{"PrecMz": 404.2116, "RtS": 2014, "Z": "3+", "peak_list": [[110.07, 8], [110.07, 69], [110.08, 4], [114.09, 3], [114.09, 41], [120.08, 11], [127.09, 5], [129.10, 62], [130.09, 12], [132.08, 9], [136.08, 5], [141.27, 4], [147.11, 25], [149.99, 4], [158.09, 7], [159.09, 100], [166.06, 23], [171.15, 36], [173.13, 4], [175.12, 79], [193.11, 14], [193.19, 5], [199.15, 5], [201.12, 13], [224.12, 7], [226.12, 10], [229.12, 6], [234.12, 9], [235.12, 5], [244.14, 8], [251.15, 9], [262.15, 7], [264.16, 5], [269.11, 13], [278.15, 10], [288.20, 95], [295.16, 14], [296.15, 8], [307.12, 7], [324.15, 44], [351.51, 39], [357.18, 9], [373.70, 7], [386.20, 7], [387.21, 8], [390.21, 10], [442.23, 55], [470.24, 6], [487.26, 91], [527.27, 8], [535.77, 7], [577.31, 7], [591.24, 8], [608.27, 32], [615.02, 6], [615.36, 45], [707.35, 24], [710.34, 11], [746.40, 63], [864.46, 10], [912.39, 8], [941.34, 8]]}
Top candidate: [Acetyl]-VWHMKPQSR [very strong, 99%]
Formula: C54H83N17O13S
Theoretical neutral mass: 1209.6077 Da
Mass error: +4.3 ppm
Explained intensity: 54%
Source protein: POC1 centriolar protein homolog A (POC1A, Q8NBT0)
Position in protein: 45-53
Organism: Homo sapiens
Order not fixed by the main ion series: none
Annotation: 175.12 (y1 +R), 262.15 (y2 +S), 390.21 (y3 +Q), 487.26 (y4 +P), 244.14 (y4++), 615.36 (y5 +K), 746.40 (y6 +M), 373.70 (y6++), 442.23 (y7++ +H), 295.16 (y7+++), 357.18 (y8+++ +W), 158.09 (y1-NH3), 470.24 (y4-NH3), 114.09 (a1), 226.12 (PQ internal), 269.11 (HM internal), 296.15 (WH-CO internal), 324.15 (WH internal), 110.07 (Imm-H), 159.09 (Imm-W)

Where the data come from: Organism: Homo sapiens. The fragmentation method was HCD.